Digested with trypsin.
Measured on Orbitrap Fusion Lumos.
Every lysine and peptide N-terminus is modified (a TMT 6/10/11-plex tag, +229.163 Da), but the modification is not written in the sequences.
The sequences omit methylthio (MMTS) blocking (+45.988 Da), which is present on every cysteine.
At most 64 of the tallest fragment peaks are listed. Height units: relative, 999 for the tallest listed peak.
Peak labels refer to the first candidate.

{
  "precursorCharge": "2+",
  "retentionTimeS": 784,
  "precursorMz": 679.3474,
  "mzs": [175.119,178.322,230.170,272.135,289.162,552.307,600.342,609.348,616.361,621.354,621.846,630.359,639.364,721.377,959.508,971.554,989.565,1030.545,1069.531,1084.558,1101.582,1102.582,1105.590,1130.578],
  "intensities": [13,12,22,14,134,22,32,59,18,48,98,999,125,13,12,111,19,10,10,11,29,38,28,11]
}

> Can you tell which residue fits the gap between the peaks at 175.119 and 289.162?
The difference is 114.043, which corresponds to asparagine (N), residue mass 114.043.

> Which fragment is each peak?
y1	175.12
y2	289.16
b5	1069.53
y2-NH3	272.14
y6-H3PO4	959.51
b5-H3PO4	971.55
precursor-H3PO4++	630.36
cleaved tag	230.17

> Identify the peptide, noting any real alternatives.
AS[Phospho]KEDNR (99%)

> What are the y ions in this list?
y1 and y2.

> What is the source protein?
LRP chaperone MESD (Mesd, Q9ERE7), residues 210 to 216.